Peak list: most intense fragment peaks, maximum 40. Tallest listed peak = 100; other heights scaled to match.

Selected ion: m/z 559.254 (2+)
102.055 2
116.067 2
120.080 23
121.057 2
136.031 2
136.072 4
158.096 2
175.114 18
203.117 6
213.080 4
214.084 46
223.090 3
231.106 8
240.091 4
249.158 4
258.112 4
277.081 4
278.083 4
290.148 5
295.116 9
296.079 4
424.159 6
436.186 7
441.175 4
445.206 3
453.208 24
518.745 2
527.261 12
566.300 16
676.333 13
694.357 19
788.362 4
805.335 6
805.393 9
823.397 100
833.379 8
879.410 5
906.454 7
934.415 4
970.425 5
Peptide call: FM(ox)EQLYDR (0.99)
Modifications: oxidation on M2; Elemental formula: C49H72N12O16S
Fragment annotation: 290.15 -> y2, 453.21 -> y3, 566.30 -> y4, 694.36 -> y5, 823.40 -> y6, 970.43 -> y7, 295.12 -> b2, 424.16 -> b3, 158.10 -> y1-NH3, 436.19 -> y3-NH3, 676.33 -> y5-H2O, 805.39 -> y6-H2O, 527.26 -> prec-CH4SO(2+), 258.11 -> internal-EQ, 102.06 -> Imm-E, 120.08 -> Imm-F

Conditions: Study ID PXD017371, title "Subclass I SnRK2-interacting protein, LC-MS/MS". Taxonomy: Arabidopsis thaliana. Conditions of this sample: material: seedlings, GFP immunoprecipitate; extract: anti-GFP co-immunoprecipitation. Enzymatic digestion was performed using trypsin. MS used: TripleTOF 5600.